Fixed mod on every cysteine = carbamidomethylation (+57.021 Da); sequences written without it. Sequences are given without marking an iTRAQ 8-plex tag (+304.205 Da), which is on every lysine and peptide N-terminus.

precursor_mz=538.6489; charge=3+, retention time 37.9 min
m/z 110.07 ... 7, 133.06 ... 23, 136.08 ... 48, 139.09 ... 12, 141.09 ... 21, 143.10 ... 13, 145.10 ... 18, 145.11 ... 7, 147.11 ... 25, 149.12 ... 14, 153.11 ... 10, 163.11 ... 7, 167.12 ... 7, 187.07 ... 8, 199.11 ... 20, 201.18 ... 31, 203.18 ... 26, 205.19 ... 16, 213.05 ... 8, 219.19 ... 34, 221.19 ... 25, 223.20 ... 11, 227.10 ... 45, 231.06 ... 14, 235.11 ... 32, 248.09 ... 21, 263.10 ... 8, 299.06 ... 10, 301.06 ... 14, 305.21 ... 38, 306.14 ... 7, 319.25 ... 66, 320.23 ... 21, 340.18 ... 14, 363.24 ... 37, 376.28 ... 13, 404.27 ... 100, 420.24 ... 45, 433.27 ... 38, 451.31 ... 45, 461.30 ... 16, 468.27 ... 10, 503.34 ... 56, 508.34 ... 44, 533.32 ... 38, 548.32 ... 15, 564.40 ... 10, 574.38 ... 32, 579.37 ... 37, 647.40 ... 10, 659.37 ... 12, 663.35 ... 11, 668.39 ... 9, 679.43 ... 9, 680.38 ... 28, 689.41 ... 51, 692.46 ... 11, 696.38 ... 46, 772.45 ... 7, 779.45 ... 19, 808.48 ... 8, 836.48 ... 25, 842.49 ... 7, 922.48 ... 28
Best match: DIYPELAGK - confident, 99%
Modified residues: only the fixed ones
Molecular formula: C60[13C]14H120N16[15N]2O21
Calculated mass: 1612.9286 Da
Intensity explained: 24%
Bond coverage: 7 of 8
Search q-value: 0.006
Measured neutral mass: 1612.925 Da
Order taken from the database: P4-E5
Fragment assignments:
mz,ion
451.31,y(1)
508.34,y(2)
579.37,y(3)
692.46,y(4)
420.24,b(1)
533.32,b(2)
696.38,b(3)
922.48,b(5)
668.39,a(3)
340.18,PEL internal
136.08,immonium Y

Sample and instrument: Sample source (organism): Penaeus vannamei. Cleaved with trypsin. For these measurements the instrument was Q Exactive HF.